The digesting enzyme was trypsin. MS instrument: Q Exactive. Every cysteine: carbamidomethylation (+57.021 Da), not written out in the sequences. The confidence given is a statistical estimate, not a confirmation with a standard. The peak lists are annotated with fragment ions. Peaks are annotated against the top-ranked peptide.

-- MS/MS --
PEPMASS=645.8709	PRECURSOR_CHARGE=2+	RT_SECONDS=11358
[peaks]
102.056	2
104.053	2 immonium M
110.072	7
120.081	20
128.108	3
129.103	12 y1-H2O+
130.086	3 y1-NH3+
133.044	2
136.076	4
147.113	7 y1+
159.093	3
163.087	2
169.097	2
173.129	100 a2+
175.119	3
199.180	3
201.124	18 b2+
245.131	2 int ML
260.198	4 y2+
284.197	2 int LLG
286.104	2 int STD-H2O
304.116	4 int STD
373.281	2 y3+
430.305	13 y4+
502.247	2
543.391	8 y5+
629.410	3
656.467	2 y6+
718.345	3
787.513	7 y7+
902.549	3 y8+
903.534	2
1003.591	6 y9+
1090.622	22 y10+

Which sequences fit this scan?
SISTDMLLGLLK [very strong, 99%]

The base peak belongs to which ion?
m/z 173.129 is identified as a2+, representing the first 2 residues (SI), charge 1+, minus CO.

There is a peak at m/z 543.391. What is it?
The peak at m/z 543.391 belongs to y5+, i.e. the last 5 residues (LGLLK), charge 1+.

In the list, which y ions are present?
y1, y2, y3, y4, y5, y6, y7, y8, y9 and y10.